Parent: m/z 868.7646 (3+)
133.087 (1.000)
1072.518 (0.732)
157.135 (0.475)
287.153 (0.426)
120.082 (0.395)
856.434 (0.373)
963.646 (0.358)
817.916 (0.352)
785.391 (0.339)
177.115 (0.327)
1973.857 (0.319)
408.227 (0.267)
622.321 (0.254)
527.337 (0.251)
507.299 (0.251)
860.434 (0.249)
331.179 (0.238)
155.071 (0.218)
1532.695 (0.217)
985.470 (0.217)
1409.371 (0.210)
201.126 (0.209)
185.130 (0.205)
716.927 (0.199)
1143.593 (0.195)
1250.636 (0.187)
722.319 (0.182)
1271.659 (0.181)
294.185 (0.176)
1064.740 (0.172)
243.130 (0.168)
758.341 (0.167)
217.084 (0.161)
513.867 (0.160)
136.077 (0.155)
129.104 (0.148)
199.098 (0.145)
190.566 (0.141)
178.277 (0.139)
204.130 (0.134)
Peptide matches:
- ALQSGTTHYLAQNFSEAYDVNFK, 0.99
Modified residues: none
Elemental formula: C117H170N30O38
Precursor error: +16.4 ppm
Backbone bonds with an ion: 12 of 22
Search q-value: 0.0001
Stretches of unproven order: A1-L2, Q3-L10, N13-F14, F22-K23
Annotated peaks: imm(F) (120.08); y1-H2O (129.10); imm(Y) (136.08); a2 (157.14); b2 (185.13); y2 (294.19); y3 (408.23); y4 (507.30); y5 (622.32); y13-NH3 2+ (758.34); y6 (785.39); y7 (856.43); y8 (985.47); y9 (1072.52); b11 (1143.59); b12 (1271.66); y13 (1532.70)

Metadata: Protease used: trypsin. Fragmentation by HCD; spectra measured on Orbitrap Fusion.